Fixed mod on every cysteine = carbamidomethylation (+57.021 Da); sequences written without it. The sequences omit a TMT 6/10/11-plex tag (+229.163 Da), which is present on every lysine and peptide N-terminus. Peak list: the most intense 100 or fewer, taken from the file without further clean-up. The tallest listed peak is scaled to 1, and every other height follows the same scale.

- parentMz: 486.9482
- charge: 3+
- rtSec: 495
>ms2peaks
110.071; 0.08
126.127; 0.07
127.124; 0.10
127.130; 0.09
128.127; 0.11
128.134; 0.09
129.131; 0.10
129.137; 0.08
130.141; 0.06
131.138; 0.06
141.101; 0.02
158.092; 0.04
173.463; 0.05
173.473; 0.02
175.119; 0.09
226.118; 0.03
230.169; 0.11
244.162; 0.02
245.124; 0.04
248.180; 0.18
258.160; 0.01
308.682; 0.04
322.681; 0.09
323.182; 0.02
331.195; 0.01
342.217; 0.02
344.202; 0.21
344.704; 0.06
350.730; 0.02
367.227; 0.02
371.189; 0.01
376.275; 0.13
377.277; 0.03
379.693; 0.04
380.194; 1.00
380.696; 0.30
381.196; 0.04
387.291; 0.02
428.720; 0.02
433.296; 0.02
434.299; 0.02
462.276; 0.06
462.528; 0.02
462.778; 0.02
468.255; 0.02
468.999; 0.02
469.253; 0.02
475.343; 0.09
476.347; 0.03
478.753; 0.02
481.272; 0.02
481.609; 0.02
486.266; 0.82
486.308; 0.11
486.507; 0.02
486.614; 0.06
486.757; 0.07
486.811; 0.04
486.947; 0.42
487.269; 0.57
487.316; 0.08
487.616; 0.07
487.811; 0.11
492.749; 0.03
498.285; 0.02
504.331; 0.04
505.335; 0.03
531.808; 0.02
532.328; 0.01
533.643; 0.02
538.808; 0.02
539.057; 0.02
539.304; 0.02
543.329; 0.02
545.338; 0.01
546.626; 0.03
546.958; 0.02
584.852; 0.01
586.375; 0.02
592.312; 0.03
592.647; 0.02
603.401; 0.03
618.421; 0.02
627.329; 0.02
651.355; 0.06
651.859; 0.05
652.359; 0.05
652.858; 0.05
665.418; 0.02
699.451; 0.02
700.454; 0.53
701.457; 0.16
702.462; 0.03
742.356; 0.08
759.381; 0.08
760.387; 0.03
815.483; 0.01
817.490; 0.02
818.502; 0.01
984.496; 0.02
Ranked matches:
1. REEDPQVK (confidence 0.99)
Calculated monoisotopic mass: 1457.8244 Da
Precursor mass error: -1.1 ppm
Cleavages seen: 6 of 7
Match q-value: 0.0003
Source protein: Putative myosin I binding protein (CTHT_0037770, G0S869)
Location: 264-271
Organism: Chaetomium thermophilum
Neutral mass: 1457.823 Da
Assigned peaks: 126.127 (reporter), 127.124 (reporter), 127.130 (reporter), 128.127 (reporter), 128.134 (reporter), 129.131 (reporter), 129.137 (reporter), 130.141 (reporter), 131.138 (reporter), 226.118 (internal-PQ), 230.169 (whole tag), 258.160 (b2^2), 322.681 (b3^2), 323.182 (b3^2 isotope), 342.217 (y4-NH3^2), 350.730 (y4^2), 371.189 (b4-H2O^2), 376.275 (y1), 377.277 (y1 isotope), 380.194 (b4^2), 380.696 (b4^2 isotope), 381.196 (b4^2 2nd isotope), 428.720 (b5^2), 475.343 (y2), 476.347 (y2 isotope), 481.272 (prec-NH3^3), 481.609 (prec-NH3^3 isotope), 486.947 (prec^3), 492.749 (b6^2), 498.285 (b2-NH3), 586.375 (y3-NH3), 603.401 (y3), 627.329 (b3-NH3), 700.454 (y4), 701.457 (y4 isotope), 702.462 (y4 2nd isotope), 742.356 (b4-NH3), 759.381 (b4), 760.387 (b4 isotope), 815.483 (y5), 984.496 (b6)

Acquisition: Organism: Thermochaetoides thermophila. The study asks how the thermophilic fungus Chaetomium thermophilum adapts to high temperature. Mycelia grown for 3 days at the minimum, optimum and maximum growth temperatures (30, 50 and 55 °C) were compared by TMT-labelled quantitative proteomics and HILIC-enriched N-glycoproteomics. Sample details: strain: CGMCC 3.17990; material: mycelium; medium: CCM medium; time: 3 days growth; temperature: 30, 50 and 55 °C mixed in one TMT set; fraction: 1. Peptides were generated by digestion with trypsin. Fragmentation by HCD; spectra measured on Q Exactive Plus.